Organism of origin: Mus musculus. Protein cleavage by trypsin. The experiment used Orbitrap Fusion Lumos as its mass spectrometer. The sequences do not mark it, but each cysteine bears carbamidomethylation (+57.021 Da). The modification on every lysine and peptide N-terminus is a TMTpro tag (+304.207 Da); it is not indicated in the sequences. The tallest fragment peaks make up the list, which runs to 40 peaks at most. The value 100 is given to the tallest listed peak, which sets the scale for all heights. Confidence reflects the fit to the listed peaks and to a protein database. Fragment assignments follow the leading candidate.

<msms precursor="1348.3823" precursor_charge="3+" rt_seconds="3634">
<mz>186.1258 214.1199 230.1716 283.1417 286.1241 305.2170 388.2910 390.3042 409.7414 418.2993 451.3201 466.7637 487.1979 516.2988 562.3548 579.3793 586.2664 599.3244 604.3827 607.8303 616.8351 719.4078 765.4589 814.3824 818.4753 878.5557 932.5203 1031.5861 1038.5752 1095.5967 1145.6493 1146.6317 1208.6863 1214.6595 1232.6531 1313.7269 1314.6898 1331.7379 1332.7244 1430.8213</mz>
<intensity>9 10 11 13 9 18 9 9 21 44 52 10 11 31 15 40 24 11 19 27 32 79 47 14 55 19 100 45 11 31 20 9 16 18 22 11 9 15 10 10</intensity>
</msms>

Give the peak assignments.
mz,ion
186.13,VN-CO internal
214.12,VN internal
286.12,PMG internal
305.22,tag ion
390.30,a1+
418.30,b1+
451.32,y1+
487.20,PMGSN internal
562.35,y2-NH3+
579.38,y2+
586.27,PMGSNV internal
604.38,b2+
719.41,b3+
765.46,y3+
818.48,b4+
932.52,b5+
1031.59,b6+
1038.58,y5+
1095.60,y6+
1208.69,y7+
1214.66,b8-H2O+
1232.65,b8+
1313.73,b9-H2O+
1314.69,b9-NH3+
1331.74,b9+

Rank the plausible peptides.
IWDVNVNSVVSTFPMGSNVLDQQLGCLWQK (high, 99%)

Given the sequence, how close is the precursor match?
Using the theoretical m/z of 1348.3720, one obtains an error of +7.6 ppm.

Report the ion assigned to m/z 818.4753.
m/z 818.4753, ion b4+, the first 4 residues (IWDV), charge 1+.

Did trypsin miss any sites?
Zero missed sites.